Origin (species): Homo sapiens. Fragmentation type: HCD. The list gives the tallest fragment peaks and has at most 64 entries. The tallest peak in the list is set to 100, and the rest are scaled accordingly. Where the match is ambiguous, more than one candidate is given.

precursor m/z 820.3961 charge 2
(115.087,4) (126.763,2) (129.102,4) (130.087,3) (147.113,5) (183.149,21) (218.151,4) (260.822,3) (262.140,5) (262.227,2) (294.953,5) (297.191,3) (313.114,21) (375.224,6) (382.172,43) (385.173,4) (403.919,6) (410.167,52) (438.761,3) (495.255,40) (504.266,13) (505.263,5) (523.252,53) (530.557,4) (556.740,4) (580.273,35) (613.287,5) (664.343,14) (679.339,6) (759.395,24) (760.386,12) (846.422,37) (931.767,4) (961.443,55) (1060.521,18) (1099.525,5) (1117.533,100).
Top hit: [-17.0265]-QSGGPLGVDSPSAELDK
Match confidence: 99%
Lower-ranked matches: n/a
PTMs: cyclisation to pyroglutamate on the N-terminus | Molecular formula: C69H110N18O28 | Theoretical neutral mass: 1638.7737 Da | Share of listed intensity explained: 87% | Bond coverage: 11 of 16 | Observed mass: 1638.778 Da
Fragment matches: 147.11 y1, 262.14 y2, 375.22 y3, 504.27 y4, 759.40 y7, 846.42 y8, 961.44 y9, 1060.52 y10, 1117.53 y11, 664.34 y13 2+, 313.11 b4, 410.17 b5, 523.25 b6, 580.27 b7, 679.34 b8, 129.10 y1-H2O, 130.09 y1-NH3, 1099.53 y11-H2O, 382.17 a5, 495.26 a6, 385.17 int. PSAE, 613.29 int. PSAELD